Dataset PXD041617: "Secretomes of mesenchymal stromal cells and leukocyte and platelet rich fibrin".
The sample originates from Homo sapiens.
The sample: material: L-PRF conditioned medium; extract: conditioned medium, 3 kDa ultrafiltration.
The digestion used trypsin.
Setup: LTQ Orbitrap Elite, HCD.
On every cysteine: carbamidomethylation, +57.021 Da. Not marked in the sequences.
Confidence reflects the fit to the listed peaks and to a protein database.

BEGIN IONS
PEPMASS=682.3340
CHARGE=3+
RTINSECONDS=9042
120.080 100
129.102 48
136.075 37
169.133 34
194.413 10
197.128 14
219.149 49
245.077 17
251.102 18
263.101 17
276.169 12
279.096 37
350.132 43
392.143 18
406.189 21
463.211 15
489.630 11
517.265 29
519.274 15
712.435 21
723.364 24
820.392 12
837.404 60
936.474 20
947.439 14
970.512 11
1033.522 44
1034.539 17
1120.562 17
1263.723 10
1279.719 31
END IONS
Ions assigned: 406.189 [y4], 519.274 [y5], 723.364 [y7], 837.404 [y8], 936.474 [y9], 1033.522 [y10], 517.265 [y10^2], 1120.562 [y11], 279.096 [b2], 350.132 [b3], 463.211 [b4], 129.102 [y1-H2O], 251.102 [a2], 169.133 [internal-PV-CO], 197.128 [internal-PV], 263.101 [internal-FD], 120.080 [immonium F], 136.075 [immonium Y]
Proposed sequence: YDAIFDSLSPVNGFLSGDK
Confidence in the match: 99%
Runners-up: none
Modified residues: none; Monoisotopic mass: 2043.9789 Da; Mass error: +0.6 ppm; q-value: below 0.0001; Protein's organism: Homo sapiens; Order not shown by the fragments: Y1-D2, F5-L8, G13-F14, S16-K19